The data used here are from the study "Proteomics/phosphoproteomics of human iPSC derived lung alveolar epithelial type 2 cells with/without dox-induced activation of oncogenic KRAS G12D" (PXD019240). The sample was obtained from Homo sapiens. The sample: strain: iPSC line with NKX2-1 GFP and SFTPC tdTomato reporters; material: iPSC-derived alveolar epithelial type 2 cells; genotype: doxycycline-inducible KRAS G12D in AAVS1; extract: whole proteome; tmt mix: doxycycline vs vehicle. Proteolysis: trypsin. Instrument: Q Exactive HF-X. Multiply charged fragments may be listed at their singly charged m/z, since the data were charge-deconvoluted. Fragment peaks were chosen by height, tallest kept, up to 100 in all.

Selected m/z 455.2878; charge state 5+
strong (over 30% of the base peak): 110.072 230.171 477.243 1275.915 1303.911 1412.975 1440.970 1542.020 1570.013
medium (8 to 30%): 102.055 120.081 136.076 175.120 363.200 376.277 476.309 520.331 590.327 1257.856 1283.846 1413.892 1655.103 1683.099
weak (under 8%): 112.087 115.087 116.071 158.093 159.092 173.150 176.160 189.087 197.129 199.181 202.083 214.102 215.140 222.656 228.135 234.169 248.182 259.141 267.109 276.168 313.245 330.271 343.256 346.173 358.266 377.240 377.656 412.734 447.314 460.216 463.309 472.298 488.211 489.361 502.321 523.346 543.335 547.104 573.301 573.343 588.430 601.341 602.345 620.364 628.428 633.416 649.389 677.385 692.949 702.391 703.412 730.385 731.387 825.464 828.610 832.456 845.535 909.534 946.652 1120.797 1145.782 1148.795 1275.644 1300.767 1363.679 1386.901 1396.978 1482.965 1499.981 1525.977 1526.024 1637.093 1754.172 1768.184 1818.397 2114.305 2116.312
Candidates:
1. (tmt)-FVIK(tmt)K(tmt)HELLNSTR (0.99)
Modifications: a TMT 6/10/11-plex tag on the N-terminus, a TMT 6/10/11-plex tag on K4 and a TMT 6/10/11-plex tag on K5
Backbone bonds with an ion: 11 of 12
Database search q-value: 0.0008
Residues whose order the peaks leave open: I3-K4
Matched peaks:
mz,ion
102.055,immonium E
110.072,immonium H
112.087,immonium R-NH3
120.081,immonium F
158.093,y1-NH3
175.120,y1
189.087,int ST
202.083,int NS
228.135,int LN
230.171,cleaved tag
259.141,y2-NH3
267.109,int HE
276.168,y2
346.173,y3-NH3
363.200,y3
377.240,b1
460.216,y4-NH3
476.309,b2
477.243,y4
573.301,y5-NH3
590.327,y5
703.412,y6
828.610,int IK(tmt)K(tmt)
832.456,y7
946.652,b4
1275.915,a5
1303.911,b5
1412.975,a6
1440.970,b6
1542.020,a7
1570.013,b7
1655.103,a8
1683.099,b8